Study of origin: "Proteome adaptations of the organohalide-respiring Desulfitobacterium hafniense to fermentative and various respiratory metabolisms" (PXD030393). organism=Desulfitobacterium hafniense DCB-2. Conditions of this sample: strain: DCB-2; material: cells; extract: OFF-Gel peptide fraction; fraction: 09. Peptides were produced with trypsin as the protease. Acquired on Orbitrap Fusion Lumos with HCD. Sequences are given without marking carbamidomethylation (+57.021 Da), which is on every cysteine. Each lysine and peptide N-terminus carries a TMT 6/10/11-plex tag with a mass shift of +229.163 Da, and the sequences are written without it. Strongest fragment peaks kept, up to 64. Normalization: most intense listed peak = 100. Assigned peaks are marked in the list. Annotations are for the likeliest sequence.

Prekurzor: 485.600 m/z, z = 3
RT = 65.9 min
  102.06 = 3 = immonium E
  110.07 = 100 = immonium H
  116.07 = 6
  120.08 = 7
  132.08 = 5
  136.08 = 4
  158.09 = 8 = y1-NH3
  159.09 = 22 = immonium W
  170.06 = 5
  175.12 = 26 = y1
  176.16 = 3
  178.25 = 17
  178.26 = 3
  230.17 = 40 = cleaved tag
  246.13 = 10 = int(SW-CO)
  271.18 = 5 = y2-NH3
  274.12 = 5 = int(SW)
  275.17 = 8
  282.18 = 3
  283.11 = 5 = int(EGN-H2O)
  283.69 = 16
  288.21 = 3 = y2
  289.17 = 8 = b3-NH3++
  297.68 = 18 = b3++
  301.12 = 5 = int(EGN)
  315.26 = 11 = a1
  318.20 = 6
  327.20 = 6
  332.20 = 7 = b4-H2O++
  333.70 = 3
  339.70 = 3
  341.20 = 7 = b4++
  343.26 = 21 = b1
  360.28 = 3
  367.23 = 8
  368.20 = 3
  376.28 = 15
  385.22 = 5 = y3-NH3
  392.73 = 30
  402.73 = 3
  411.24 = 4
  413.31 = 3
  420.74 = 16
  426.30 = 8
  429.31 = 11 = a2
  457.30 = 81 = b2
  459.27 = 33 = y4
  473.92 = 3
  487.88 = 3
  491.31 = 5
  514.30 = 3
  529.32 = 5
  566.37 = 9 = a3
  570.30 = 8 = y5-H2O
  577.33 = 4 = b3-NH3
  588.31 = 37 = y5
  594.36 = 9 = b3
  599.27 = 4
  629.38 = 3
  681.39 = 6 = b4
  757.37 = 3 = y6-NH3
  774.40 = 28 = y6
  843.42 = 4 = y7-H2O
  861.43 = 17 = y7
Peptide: INHSWEGNLR
How sure: 99%
Mods: only the fixed ones | Chemical formula: C61[13C]4H100N19[15N]O18 | Theoretical neutral mass: 1453.7629 Da | Species: Desulfitobacterium hafniense | Order not fixed by the main ion series: G7-N8